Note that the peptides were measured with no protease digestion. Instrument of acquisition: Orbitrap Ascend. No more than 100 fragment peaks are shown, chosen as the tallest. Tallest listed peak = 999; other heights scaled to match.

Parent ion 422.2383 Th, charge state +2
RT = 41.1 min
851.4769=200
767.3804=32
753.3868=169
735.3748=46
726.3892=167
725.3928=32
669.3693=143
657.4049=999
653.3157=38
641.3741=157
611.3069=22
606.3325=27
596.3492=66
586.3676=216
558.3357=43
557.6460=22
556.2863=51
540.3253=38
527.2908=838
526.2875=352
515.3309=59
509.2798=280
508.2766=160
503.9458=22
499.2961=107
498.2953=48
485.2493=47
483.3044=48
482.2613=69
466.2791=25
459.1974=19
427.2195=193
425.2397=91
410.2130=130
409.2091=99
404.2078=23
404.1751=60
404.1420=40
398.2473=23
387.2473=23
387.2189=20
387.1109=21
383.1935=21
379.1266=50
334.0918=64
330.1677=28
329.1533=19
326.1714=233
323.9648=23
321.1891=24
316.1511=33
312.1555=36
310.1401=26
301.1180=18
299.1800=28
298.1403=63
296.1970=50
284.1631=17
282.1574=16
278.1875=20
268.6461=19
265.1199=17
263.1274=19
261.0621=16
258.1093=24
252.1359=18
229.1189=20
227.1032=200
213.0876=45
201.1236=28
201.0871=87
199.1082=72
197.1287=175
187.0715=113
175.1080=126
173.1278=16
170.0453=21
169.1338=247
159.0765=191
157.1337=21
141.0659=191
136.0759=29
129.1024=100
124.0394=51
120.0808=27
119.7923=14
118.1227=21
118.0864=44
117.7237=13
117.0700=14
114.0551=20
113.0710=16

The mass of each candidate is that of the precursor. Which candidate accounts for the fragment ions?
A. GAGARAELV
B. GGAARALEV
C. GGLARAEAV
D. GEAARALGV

Choice D (GEAARALGV).

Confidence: 99%
Peak assignments: 118.0864 [y1], 159.0765 [a2], 175.1080 [y2], 187.0715 [b2], 258.1093 [b3], 485.2493 [b5], 515.3309 [y5], 556.2863 [b6], 586.3676 [y6], 641.3741 [a7], 657.4049 [y7], 669.3693 [b7], 726.3892 [b8]